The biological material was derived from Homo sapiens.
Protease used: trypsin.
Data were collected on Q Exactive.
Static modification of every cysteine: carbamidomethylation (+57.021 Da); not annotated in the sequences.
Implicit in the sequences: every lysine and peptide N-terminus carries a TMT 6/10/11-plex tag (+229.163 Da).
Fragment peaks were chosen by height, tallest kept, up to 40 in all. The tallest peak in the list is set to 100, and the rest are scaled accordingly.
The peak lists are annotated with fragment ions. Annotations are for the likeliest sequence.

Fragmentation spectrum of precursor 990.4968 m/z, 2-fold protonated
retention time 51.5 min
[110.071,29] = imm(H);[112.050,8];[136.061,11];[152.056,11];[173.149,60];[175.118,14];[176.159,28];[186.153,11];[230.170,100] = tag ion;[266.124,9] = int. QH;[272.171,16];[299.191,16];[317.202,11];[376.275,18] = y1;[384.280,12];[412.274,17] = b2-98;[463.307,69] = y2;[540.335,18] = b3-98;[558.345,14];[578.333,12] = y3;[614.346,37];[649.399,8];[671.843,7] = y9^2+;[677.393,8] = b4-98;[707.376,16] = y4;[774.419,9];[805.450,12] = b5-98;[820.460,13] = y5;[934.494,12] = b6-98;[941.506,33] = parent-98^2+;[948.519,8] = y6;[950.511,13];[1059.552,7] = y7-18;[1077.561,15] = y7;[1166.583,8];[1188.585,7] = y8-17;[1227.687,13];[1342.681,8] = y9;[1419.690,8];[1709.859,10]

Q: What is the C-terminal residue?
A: K = lysine.

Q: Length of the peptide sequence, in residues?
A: Length: 12 residues.

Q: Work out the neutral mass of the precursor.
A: 1978.979 Da, i.e. (m/z − 1.00728) × 2.

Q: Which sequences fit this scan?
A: S[+79.9663]LQHQEQLEDSK (prob. 99%)

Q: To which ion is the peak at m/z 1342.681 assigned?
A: m/z: 1342.681 | Ion: y9 | Description: the last 9 residues (HQEQLEDSK), charge 1+

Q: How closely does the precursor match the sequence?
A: Calc. m/z 990.4956, error +1.2 ppm.